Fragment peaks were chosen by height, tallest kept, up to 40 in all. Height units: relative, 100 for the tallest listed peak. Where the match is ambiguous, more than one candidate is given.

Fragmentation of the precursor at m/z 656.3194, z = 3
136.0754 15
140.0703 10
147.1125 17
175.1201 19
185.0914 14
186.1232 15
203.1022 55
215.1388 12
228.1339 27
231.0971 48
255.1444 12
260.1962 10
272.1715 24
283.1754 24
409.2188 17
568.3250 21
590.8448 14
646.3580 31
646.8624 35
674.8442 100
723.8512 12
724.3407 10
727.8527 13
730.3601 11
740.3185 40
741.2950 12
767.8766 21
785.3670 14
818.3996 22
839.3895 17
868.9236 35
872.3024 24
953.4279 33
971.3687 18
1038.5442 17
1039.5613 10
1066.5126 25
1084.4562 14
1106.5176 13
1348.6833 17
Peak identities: 175.12 is y1; 409.22 is y3; 740.32 is y6; 839.39 is y7; 953.43 is y8; 1066.51 is y9; 1348.68 is y12; 674.84 is y12²⁺; 767.88 is y14²⁺; 818.40 is y15²⁺; 868.92 is y16²⁺; 231.10 is b2; 730.36 is y13-H2O²⁺; 203.10 is a2; 186.12 is int. GK; 228.13 is int. IN; 283.18 is int. PGK; 136.08 is imm Y
Leading candidate: TETTGEPGKINVSEDAYR (99%)
Error: +4.3 ppm; Share of listed intensity explained: 60%; Bonds covered: 10 of 17; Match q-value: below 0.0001

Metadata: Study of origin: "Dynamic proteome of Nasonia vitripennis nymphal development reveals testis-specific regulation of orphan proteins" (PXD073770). The sample analysed here came from Nasonia vitripennis. Proteins were cut into peptides with trypsin. MS/MS acquired on Q Exactive HF.